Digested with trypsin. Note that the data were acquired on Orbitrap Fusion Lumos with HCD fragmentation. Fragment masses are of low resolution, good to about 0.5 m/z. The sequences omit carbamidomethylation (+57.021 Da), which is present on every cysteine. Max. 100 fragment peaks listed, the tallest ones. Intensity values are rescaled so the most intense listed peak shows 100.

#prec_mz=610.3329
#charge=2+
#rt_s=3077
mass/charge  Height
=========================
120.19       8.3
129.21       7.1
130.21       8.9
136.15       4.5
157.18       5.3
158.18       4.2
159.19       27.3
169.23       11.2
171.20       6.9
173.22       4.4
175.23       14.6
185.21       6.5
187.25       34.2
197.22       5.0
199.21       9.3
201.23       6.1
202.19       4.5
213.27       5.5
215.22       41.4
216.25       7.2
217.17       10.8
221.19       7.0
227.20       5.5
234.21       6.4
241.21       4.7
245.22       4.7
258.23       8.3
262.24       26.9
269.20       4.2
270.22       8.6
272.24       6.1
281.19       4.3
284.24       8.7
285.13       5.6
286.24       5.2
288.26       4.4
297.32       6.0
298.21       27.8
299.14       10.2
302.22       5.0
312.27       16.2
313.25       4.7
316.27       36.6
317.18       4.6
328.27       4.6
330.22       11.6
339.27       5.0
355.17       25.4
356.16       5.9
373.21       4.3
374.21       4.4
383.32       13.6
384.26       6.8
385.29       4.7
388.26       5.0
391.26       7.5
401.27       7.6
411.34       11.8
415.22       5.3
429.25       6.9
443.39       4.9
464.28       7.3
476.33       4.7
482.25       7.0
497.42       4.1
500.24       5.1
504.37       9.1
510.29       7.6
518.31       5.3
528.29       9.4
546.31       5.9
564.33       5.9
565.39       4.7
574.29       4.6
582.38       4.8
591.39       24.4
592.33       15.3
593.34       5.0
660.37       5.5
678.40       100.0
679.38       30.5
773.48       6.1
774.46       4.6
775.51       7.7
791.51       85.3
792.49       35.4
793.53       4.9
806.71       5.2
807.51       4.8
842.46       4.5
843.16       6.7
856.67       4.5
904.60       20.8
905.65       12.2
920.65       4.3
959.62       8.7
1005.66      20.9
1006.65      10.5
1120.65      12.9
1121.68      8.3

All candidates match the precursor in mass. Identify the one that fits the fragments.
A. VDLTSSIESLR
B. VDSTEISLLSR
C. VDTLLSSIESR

The peptide is VDTLLSSIESR (C). b and y ions matched: 9 for A, 7 for B and 14 for C.

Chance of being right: 99%
Labelled peaks: 175.23 y(1) +R; 262.24 y(2) +S; 391.26 y(3) +E; 504.37 y(4) +I; 591.39 y(5) +S; 678.40 y(6) +S; 791.51 y(7) +L; 904.60 y(8) +L; 1005.66 y(9) +T; 1120.65 y(10) +D; 215.22 b(2) +VD; 316.27 b(3) +T; 429.25 b(4) +L; 157.18 y(1)-H2O; 245.22 y(2)-NH3; 374.21 y(3)-NH3; 660.37 y(6)-H2O; 773.48 y(7)-H2O; 197.22 b(2)-H2O; 298.21 b(3)-H2O; 411.34 b(4)-H2O; 187.25 a(2); 288.26 a(3); 401.27 a(4); 679.38 y(6) M+1; 792.49 y(7) M+1; 905.65 y(8) M+1; 1006.65 y(9) M+1; 1121.68 y(10) M+1